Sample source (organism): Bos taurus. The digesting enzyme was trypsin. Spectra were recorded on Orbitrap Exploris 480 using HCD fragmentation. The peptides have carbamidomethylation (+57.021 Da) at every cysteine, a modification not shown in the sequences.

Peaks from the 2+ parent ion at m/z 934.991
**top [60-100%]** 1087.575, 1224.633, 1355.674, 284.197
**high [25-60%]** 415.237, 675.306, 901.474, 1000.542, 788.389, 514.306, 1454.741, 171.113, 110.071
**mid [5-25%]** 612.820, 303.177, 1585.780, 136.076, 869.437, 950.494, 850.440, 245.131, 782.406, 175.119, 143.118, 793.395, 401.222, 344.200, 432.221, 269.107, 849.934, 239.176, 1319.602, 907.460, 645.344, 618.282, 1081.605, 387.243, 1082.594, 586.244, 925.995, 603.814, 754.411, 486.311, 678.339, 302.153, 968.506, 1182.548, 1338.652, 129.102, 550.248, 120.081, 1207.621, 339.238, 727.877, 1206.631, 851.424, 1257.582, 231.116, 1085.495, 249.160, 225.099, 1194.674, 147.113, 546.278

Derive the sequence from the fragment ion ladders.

For precursor m/z 934.991 and charge 2+: neutral mass 1867.967 Da.

The y-ion series, read from the C-terminus, with a start of 19.018 (water plus a proton):
y1 175.119: +156.101 = R
y2 303.177: +128.058 = Q
y3 432.221: +129.044 = E
y(n) 618.282: +186.061 = a gap, perhaps W, or A + D, or E + G
y(n) 675.306: +57.024 = G
y(n) 788.389: +113.083 = L/I
y(n) 901.474: +113.085 = L/I
y(n) 1000.542: +99.068 = V
y(n) 1087.575: +87.033 = S
y(n) 1224.633: +137.058 = H
y(n) 1355.674: +131.041 = M
y(n) 1454.741: +99.067 = V
y(n) 1585.780: +131.039 = M
From: last y ion; to: whole peptide (MH+); difference: 283.19 = an unread stretch

The b ions, taken from the N-terminus, build up from a proton (1.007):
b2 171.113: +170.106 = a gap, perhaps A + V, or G + L/I
b3 284.197: +113.084 = L/I
b4 415.237: +131.040 = M
b5 514.306: +99.069 = V
b6 645.344: +131.038 = M
b7 782.406: +137.062 = H
b8 869.437: +87.031 = S
b9 968.506: +99.069 = V
b11 1194.674: +226.168 = maybe L/I + L/I

These steps get as far as [gap 170.106]LMVMHSVLLG[gap 186.061]EQR, leaving the gaps open. Each L may be isoleucine.

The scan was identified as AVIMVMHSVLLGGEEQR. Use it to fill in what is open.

170.106 Da is AV, whose residues add up to 170.106.
186.061 Da is GE, whose residues add up to 186.064.
The peptide's calculated mass is 1867.965 Da.

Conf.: 0.99
Identified fragments: 175.119 = y1+, 303.177 = y2+, 432.221 = y3+, 618.282 = y5+, 675.306 = y6+, 788.389 = y7+, 901.474 = y8+, 1000.542 = y9+, 1087.575 = y10+, 1224.633 = y11+, 612.820 = y11++, 1355.674 = y12+, 678.339 = y12++, 1454.741 = y13+, 727.877 = y13++, 1585.780 = y14+, 793.395 = y14++, 849.934 = y15++, 171.113 = b2+, 284.197 = b3+, 415.237 = b4+, 514.306 = b5+, 645.344 = b6+, 782.406 = b7+, 869.437 = b8+, 968.506 = b9+, 1194.674 = b11+, 1206.631 = y11-H2O+, 603.814 = y11-H2O++, 1338.652 = y12-NH3+, 851.424 = b8-H2O+, 950.494 = b9-H2O+, 143.118 = a2+, 387.243 = a4+, 486.311 = a5+, 754.411 = a7+, 225.099 = internal HS, 231.116 = internal MV, 245.131 = internal IM, 269.107 = internal MH, 344.200 = internal VIM, 110.071 = imm. H, 850.440 = y15++ isotope